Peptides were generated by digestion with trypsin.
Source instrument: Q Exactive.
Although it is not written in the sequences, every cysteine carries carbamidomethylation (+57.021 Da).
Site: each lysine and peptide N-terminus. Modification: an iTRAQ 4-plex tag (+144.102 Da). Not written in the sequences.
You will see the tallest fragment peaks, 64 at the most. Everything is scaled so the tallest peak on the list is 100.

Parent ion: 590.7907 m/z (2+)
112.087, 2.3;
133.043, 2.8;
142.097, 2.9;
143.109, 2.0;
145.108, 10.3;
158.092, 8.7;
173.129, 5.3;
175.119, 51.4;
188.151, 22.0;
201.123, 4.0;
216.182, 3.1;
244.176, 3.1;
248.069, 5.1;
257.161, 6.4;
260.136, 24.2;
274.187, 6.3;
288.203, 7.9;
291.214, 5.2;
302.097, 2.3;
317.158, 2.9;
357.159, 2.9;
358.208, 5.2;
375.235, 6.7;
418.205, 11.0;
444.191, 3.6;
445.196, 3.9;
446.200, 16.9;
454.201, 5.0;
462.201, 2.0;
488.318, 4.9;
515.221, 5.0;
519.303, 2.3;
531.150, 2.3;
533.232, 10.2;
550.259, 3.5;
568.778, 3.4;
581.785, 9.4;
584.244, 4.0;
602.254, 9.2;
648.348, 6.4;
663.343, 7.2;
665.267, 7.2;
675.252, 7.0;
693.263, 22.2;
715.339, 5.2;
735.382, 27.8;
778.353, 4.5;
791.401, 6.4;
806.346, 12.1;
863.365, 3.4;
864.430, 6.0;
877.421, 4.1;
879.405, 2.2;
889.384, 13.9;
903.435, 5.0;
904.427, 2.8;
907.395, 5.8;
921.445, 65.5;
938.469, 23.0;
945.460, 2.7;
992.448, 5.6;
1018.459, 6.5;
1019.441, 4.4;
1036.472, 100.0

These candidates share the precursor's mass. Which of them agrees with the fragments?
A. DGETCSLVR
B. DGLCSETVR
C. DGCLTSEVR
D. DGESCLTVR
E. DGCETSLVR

Candidate D. In terms of matched b and y ions, the counts are 9 for A, 9 for B, 8 for C, 15 for D and 7 for E.

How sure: firm, 99%
Interpreted peaks: {"112.087": "imm(R-NH3)", "133.043": "imm(C(cam))", "145.108": "whole tag", "158.092": "y1-NH3", "173.129": "int. TV-CO", "175.119": "y1", "201.123": "int. TV", "248.069": "int. SC", "257.161": "y2-NH3", "260.136": "b1", "274.187": "y2", "317.158": "b2", "358.208": "y3-NH3", "375.235": "y3", "418.205": "a3", "446.200": "b3", "462.201": "int. SCLT", "488.318": "y4", "515.221": "b4-H2O", "533.232": "b4", "581.785": "p-H2O 2+", "648.348": "y5", "665.267": "a5", "675.252": "b5-H2O", "693.263": "b5", "735.382": "y6", "778.353": "a6", "806.346": "b6", "864.430": "y7", "879.405": "a7", "889.384": "b7-H2O", "903.435": "y8-H2O", "904.427": "y8-NH3", "907.395": "b7", "921.445": "y8"}